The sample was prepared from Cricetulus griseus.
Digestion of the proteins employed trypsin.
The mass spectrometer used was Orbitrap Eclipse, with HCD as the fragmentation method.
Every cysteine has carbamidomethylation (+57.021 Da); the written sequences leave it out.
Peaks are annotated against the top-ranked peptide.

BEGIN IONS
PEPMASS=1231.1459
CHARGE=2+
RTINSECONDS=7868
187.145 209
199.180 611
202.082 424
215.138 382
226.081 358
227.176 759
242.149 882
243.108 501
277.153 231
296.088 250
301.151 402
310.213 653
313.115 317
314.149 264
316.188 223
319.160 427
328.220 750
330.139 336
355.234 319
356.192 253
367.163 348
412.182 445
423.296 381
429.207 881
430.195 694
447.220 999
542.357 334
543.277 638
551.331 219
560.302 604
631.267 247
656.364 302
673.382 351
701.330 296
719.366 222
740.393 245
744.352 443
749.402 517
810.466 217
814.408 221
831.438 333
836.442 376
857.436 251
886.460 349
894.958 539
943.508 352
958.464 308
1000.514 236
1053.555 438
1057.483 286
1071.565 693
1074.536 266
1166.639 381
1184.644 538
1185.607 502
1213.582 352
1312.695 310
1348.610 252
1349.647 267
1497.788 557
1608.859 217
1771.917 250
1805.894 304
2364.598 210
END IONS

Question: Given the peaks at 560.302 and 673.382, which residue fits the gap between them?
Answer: gap=113.080; residue=leucine or isoleucine (L/I); residue mass=113.084

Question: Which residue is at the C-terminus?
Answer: Valine [V].

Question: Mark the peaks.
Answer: 319.160 y(3), 447.220 y(4), 560.302 y(5), 673.382 y(6), 836.442 y(7), 227.176 b(2), 328.220 b(3), 542.357 b(5), 943.508 b(9), 1071.565 b(10), 1184.644 b(11), 1312.695 b(12), 1497.788 b(14), 301.151 y(3)-H2O, 429.207 y(4)-H2O, 430.195 y(4)-NH3, 543.277 y(5)-NH3, 656.364 y(6)-NH3, 310.213 b(3)-H2O, 423.296 b(4)-H2O, 810.466 b(8)-H2O, 1053.555 b(10)-H2O, 1166.639 b(11)-H2O, 1771.917 b(16)-NH3, 199.180 a(2), 187.145 internal IT-CO, 202.082 internal NS, 215.138 internal IT, 242.149 internal QI, 243.108 internal QN, 277.153 internal YL, 316.188 internal TIT, 330.139 internal QNS, 355.234 internal LLQ, 356.192 internal IQN

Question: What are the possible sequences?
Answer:
* IITITGTQDQIQNAQYLLQNSV (0.99)

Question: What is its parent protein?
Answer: Heterogeneous nuclear ribonucleoprotein K (Hnrnpk, A0A8C2MJP9), residues 455 to 476.